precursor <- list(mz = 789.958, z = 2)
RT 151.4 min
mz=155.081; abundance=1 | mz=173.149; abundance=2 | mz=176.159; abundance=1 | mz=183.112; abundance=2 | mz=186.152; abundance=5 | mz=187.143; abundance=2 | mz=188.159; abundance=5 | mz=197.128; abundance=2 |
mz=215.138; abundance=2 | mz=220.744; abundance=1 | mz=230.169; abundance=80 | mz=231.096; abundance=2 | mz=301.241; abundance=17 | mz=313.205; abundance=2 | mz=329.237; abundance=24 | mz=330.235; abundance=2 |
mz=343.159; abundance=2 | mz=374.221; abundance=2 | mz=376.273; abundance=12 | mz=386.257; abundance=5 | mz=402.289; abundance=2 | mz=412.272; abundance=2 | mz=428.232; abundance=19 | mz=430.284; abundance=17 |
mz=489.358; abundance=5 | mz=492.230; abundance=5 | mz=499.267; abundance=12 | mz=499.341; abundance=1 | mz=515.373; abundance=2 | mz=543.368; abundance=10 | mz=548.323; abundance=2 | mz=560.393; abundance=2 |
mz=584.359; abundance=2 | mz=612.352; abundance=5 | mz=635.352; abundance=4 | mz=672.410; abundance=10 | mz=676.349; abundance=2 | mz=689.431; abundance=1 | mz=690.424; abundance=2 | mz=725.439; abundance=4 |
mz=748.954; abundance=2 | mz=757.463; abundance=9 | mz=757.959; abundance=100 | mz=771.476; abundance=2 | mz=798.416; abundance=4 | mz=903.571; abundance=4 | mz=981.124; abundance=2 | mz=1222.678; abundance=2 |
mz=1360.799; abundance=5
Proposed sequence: [TMT6plex]-M[Oxidation]DAILTEAIK[TMT6plex]
Match probability: 90%
Also possible: nothing close
Share of listed intensity explained: 66%
Cleavages seen: 6 of 9
Observed mass: 1577.901 Da
Order taken from the database: M1-D2, A3-I4, L5-T6
Ion assignments: 230.169 -> cleaved tag | 376.273 -> y1 | 428.232 -> b2-CH4SO | 489.358 -> y2 | 492.230 -> b2 | 499.267 -> b3-CH4SO | 543.368 -> y3-NH3 | 560.393 -> y3 | 612.352 -> b4-CH4SO | 672.410 -> y4-NH3 | 676.349 -> b4 | 689.431 -> y4 | 725.439 -> b5-CH4SO | 757.959 -> precursor-CH4SO(2+) | 903.571 -> y6

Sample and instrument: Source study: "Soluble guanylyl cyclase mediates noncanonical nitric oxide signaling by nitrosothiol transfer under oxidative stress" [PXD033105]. Organisms in this study: Mus musculus and Rattus norvegicus. Proteins digested with trypsin, TMT 10-plex labelled, pooled, high-pH RP fractionated; biotinylated (formerly S-nitrosated) peptides enriched by avidin affinity; nano-LC C18 on Orbitrap, data-dependent CID MS/MS. Enzyme used for proteolysis: trypsin. Spectra from Q Exactive HF.